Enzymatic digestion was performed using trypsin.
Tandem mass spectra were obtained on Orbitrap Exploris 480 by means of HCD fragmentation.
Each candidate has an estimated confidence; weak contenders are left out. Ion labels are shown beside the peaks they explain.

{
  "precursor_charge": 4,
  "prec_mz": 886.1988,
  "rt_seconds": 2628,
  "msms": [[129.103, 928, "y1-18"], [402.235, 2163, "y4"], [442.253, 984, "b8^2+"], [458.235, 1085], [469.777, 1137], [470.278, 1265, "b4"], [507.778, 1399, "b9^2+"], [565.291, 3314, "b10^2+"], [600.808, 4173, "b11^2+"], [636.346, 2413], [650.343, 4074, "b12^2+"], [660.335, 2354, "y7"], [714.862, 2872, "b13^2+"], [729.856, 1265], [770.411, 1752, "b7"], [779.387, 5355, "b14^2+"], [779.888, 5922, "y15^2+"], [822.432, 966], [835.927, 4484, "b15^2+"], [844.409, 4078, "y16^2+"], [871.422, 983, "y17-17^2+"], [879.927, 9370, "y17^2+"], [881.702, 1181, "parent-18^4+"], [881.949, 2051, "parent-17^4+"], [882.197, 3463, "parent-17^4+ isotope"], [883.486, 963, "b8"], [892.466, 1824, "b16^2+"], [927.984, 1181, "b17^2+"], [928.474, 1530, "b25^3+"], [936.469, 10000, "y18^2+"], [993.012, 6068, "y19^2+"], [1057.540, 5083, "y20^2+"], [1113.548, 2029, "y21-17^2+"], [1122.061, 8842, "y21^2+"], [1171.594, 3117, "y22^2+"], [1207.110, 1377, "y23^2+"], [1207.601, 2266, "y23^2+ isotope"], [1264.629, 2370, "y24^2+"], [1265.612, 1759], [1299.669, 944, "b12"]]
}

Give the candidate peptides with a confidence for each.
1. IREAKGDLMDAVEEILAETNRENANVGNSPSAK (confidence 99%)

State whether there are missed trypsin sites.
Missed cleavage count: 3; located after R2, K5 and R21.

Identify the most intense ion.
The signal at m/z 936.469 corresponds to y18^2+, namely the last 18 residues (LAETNRENANVGNSPSAK), charge 2+.

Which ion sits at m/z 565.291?
The m/z 565.291 peak is b10^2+, meaning the first 10 residues (IREAKGDLMD), charge 2+.